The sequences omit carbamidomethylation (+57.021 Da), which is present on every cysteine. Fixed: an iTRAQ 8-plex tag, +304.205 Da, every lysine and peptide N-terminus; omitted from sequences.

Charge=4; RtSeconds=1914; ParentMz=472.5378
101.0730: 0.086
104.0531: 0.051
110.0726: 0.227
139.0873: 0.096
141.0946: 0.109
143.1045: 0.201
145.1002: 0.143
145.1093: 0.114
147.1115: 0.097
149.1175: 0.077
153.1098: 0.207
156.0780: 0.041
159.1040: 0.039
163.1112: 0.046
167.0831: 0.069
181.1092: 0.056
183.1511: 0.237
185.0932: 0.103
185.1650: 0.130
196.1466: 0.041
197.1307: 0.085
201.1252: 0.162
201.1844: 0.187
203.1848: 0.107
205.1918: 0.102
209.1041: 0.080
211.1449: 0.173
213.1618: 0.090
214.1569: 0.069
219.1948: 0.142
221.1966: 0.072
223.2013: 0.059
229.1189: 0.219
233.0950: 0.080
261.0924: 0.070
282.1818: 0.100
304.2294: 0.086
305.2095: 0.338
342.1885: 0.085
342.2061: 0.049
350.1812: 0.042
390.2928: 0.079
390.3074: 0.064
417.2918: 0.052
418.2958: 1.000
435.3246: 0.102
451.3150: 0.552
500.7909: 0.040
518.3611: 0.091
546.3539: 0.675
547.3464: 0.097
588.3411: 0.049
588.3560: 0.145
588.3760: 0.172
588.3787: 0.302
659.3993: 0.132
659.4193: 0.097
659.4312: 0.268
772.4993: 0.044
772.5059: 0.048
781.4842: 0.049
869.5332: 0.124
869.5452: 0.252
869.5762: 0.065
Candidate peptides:
1. LQIVEMPLAHK, 99%
Error: -2.8 ppm
Intensity explained: 44%
Cleavages seen: 9 of 10
Source protein: Serpin H1 (SERPINH1, A0ABI7YBK5)
Location: 311-321
Species: Felis catus
Assigned peaks:
y1	451.3150
y2	588.3760
y3	659.4193
y4	772.4993
y5	869.5452
y6^2	500.7909
b1	418.2958
b2	546.3539
b3	659.4312
a1	390.3074
a2	518.3611
internal PLA	282.1818
imm(M)	104.0531
imm(H)	110.0726
intact tag	305.2095

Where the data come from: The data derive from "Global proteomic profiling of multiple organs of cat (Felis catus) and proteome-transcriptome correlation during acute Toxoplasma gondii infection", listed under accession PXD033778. Species of origin: Felis catus. Conditions of this sample: time: 7 days post-infection. The protein sample was treated with trypsin for digestion. Analysis was carried out on TripleTOF 5600.